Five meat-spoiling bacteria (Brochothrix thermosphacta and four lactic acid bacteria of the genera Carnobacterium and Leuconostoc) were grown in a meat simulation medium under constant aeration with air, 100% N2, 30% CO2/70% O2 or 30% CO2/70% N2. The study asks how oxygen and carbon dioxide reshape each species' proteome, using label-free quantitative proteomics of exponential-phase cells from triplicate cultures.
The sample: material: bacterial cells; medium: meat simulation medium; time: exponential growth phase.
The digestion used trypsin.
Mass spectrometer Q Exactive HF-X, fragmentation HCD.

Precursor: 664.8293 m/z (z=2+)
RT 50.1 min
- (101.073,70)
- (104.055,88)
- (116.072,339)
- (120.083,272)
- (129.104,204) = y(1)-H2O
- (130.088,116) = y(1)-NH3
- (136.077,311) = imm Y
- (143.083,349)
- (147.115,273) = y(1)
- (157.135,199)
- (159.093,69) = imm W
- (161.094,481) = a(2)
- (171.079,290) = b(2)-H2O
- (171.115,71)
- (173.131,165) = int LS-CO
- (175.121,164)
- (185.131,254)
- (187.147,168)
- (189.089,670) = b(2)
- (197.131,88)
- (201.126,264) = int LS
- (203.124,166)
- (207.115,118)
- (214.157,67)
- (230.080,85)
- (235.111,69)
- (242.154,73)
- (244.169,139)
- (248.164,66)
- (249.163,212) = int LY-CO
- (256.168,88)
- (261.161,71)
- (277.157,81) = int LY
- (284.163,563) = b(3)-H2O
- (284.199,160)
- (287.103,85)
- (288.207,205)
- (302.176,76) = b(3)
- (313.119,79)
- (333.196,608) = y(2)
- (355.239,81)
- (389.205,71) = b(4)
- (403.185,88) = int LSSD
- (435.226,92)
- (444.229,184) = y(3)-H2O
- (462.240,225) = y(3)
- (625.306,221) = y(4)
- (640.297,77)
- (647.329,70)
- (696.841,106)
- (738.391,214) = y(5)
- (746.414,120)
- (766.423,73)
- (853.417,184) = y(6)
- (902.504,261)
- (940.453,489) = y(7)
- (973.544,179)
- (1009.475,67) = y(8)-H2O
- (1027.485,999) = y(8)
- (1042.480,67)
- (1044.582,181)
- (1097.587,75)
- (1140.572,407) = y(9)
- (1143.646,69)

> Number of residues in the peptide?
Length: 11 residues.

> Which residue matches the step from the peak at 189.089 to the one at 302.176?
With a residue mass of 113.084, leucine or isoleucine (L/I) matches the gap of 113.087.

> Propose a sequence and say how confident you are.
STLSSDLYEWK
Confidence: almost certain, 99%

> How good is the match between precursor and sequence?
m/z (calc) = 664.8221; error = +10.9 ppm.

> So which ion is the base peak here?
The m/z 1027.485 peak is y(8), meaning the last 8 residues (SSDLYEWK), charge 1+.